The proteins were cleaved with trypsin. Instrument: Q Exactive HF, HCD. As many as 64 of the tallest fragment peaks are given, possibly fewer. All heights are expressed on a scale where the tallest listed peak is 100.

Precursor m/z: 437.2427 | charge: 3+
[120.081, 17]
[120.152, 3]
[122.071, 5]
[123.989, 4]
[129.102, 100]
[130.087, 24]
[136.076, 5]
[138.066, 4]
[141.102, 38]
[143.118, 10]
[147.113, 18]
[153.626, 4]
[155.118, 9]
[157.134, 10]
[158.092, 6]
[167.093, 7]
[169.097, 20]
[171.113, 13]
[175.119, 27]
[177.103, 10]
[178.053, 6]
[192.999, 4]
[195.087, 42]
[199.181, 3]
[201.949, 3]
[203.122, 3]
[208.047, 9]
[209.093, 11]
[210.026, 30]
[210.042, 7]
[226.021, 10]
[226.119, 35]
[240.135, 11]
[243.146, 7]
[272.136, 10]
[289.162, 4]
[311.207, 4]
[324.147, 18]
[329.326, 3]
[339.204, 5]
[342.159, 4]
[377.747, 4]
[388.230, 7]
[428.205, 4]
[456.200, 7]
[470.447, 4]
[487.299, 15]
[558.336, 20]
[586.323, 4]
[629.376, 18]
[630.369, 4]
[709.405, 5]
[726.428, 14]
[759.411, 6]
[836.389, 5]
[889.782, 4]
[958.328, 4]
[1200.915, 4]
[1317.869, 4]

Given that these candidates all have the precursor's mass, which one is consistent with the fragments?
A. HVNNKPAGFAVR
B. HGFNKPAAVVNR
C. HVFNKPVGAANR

Choice B, HGFNKPAAVVNR. Matches among the b and y ions: 1 for A, 10 for B and 2 for C.

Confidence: firm, 99%
Peak annotations: {"Imm-F": 120.081, "y1-NH3": 158.092, "a2": 167.093, "y1": 175.119, "b2": 195.087, "internal PAA": 240.135, "y2-NH3": 272.136, "y2": 289.162, "b3-H2O": 324.147, "internal PAAV": 339.204, "b3": 342.159, "y3": 388.230, "a4": 428.205, "b4": 456.200, "y4": 487.299, "y5": 558.336, "y6": 629.376, "y7-NH3": 709.405, "y7": 726.428}